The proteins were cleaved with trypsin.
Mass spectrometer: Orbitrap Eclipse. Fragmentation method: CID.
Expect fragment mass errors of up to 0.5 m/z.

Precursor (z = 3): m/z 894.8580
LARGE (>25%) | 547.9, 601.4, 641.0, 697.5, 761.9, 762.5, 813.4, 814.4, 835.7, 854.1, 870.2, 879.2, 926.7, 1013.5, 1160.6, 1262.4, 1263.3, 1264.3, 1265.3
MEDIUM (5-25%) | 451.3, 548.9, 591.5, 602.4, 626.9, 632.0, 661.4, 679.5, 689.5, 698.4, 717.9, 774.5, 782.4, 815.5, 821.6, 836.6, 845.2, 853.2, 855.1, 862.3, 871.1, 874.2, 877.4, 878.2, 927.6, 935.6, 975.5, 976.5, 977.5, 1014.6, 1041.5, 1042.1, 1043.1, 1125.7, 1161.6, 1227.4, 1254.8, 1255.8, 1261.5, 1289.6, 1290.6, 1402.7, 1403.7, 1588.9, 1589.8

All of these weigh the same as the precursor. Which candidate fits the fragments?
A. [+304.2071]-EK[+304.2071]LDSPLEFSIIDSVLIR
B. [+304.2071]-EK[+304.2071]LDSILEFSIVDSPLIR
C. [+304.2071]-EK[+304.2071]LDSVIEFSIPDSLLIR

The peptide is [+304.2071]-EK[+304.2071]LDSVIEFSIPDSLLIR (C). b and y ions matched: 6 for A, 4 for B and 18 for C.

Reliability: 0.99
Peak identities: 547.9 b4 2+ | 591.5 b5 2+ | 601.4 y5 | 602.4 y5 iso1 | 641.0 b6 2+ | 697.5 b7 2+ | 761.9 b8 2+ | 813.4 y7 | 814.4 y7 iso1 | 835.7 b9 2+ | 870.2 b10-H2O 2+ | 879.2 b10 2+ | 926.7 y8 or b11-H2O 2+ | 935.6 b11 2+ | 975.5 b12-NH3 2+ or b12-H2O 2+ | 1013.5 y9 | 1014.6 y9 iso1 | 1042.1 b13 2+ | 1160.6 y10 | 1161.6 y10 iso1 | 1254.8 b17 2+ | 1289.6 y11 | 1290.6 y11 iso1 | 1402.7 y12 | 1403.7 y12 iso1 | 1588.9 y14 | 1589.8 y14 iso1